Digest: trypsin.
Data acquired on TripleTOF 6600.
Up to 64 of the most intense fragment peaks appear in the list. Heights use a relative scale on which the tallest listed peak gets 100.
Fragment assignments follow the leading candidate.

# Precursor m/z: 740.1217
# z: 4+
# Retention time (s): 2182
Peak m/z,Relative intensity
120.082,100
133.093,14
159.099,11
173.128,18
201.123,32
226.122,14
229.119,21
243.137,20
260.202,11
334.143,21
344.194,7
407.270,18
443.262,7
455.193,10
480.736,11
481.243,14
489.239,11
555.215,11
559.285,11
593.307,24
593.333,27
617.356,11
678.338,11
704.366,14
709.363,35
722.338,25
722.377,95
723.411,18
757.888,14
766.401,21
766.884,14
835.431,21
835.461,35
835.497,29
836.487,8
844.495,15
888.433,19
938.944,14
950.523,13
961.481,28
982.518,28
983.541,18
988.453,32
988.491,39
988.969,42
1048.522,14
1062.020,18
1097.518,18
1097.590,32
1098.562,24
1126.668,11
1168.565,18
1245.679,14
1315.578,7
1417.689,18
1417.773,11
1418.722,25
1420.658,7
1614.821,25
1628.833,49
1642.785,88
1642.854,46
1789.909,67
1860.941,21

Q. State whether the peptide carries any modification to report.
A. Nope.

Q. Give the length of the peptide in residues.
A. Length: 27 residues.

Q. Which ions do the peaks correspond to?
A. 260.202 y2+ +LK | 407.270 y3+ +F | 593.333 y5+ +GE | 722.377 y6+ +E | 835.461 y7+ +L | 982.518 y8+ +F | 1097.518 y9+ +D | 1168.565 y10+ +A | 201.123 b2+ +SL | 443.262 b4+ +LE | 950.523 b9+ | 1245.679 b12+ +GTH | 1417.689 b14+ +GD | 709.363 b14++ | 757.888 b15++ +P | 1642.785 b16+ +Q | 1789.909 b17+ +F | 1860.941 b18+ +A | 988.491 b19++ +D | 1062.020 b20++ +F | 704.366 y6-H2O+ | 173.128 a2+ | 1614.821 a16+ | 226.122 int(PQ) | 243.137 int(LE) | 334.143 int(FAD) | 120.082 F immonium

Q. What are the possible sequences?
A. SLLELHAVSGTHGDPQFADFLEGEFLK [high, 99%]